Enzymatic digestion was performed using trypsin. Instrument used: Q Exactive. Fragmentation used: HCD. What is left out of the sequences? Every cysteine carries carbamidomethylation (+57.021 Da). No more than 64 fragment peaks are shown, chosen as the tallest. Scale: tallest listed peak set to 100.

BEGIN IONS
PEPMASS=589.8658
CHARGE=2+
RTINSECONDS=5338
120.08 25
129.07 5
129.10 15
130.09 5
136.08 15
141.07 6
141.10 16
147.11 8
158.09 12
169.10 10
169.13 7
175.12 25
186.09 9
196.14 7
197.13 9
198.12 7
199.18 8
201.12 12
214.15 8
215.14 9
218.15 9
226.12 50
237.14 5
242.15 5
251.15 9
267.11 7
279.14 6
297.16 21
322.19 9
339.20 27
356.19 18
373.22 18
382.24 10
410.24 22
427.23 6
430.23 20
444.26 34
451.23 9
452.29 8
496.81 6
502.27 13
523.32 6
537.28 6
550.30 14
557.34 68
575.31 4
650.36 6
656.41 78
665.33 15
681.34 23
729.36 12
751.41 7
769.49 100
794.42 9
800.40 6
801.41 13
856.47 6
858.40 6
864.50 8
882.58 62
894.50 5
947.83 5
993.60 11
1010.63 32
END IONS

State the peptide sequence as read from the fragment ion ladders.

Taking the precursor at m/z 589.8658 with its charge of 2+, we get a neutral mass of 1177.717 Da.

From the C-terminus, the y series, with water plus one proton (19.018) as its origin:
y1 175.12: +156.10 = R
y3 373.22: +198.10 = perhaps P + T (order unknown)
y4 444.26: +71.04 = A
y5 557.34: +113.08 = L/I
y6 656.41: +99.07 = V
y7 769.49: +113.08 = L/I
y8 882.58: +113.09 = L/I
y9 1010.63: +128.05 = Q
Subtracting the last y ion from MH+: 168.09 = perhaps A + P (order unknown)

b-ion ladder, read starting at the N-terminus, from a single proton (1.007):
b2 169.10: +168.09 = perhaps A + P (order unknown)
b3 297.16: +128.06 = Q
b4 410.24: +113.08 = L/I
b5 523.32: +113.08 = L/I

Sequence with mass gaps: [168.09]QLLVLA[198.10]R. Any L could be I.

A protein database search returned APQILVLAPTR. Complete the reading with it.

AP accounts for the 168.09 gap (calc. 168.090).
PT accounts for the 198.10 gap (calc. 198.100).
Its calculated mass is 1177.718 Da, and the precursor gives 1177.717.

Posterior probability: 0.99
Fragment assignments: 769.49 is y7 | 656.41 is y6 | 557.34 is y5 | 882.58 is y8 | 226.12 is internal PQ | 444.26 is y4 | 1010.63 is y9 | 339.20 is internal PQI | 175.12 is y1 | 410.24 is b4 | 297.16 is b3 | 356.19 is y3-17 | 373.22 is y3 | 141.10 is a2 | 158.09 is y1-17 | 993.60 is y9-17 | 169.10 is b2 | 382.24 is a4 | 214.15 is internal QI-28 | 452.29 is internal PQIL | 198.12 is internal PQ-28 | 427.23 is y4-17 | 496.81 is y9-18^2+ | 279.14 is b3-18 | 523.32 is b5 | 242.15 is internal QI